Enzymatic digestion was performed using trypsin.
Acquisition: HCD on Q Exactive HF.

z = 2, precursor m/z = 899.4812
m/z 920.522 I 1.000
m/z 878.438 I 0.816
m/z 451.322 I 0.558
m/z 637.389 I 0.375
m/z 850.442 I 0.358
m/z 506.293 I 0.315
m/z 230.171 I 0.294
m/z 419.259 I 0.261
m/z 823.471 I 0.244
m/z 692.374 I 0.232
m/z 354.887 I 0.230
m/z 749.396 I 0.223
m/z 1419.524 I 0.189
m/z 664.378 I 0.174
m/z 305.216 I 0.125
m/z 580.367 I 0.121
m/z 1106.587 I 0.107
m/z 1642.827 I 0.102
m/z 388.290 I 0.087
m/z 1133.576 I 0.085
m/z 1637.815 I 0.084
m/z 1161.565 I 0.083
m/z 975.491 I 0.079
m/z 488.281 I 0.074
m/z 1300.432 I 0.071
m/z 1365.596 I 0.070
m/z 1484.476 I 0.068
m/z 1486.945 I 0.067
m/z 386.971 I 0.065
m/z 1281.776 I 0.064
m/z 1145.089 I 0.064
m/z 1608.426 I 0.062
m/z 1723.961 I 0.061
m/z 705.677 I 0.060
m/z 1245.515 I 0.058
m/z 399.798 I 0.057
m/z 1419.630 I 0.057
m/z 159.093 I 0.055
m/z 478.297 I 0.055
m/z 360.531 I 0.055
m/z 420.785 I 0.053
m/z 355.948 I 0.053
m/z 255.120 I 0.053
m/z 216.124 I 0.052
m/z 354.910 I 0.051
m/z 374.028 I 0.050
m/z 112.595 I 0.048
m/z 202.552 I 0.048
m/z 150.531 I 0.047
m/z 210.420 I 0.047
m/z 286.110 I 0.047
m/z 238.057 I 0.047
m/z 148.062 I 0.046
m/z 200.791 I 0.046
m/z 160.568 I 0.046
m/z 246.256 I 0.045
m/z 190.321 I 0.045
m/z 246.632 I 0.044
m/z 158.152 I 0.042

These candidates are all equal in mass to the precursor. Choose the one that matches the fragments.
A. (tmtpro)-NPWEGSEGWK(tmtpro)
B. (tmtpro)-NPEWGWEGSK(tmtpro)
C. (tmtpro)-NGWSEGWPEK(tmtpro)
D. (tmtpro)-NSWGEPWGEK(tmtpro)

D.

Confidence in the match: 99%
Peaks accounted for:
159.09  imm W
305.22  tag ion
419.26  b1+
451.32  y1+
478.30  a2+
488.28  b2-H2O+
506.29  b2+
580.37  y2+
637.39  y3+
664.38  a3+
692.37  b3+
749.40  b4+
823.47  y4+
850.44  a5+
878.44  b5+
920.52  y5+
975.49  b6+
1106.59  y7+
1133.58  a7+
1161.57  b7+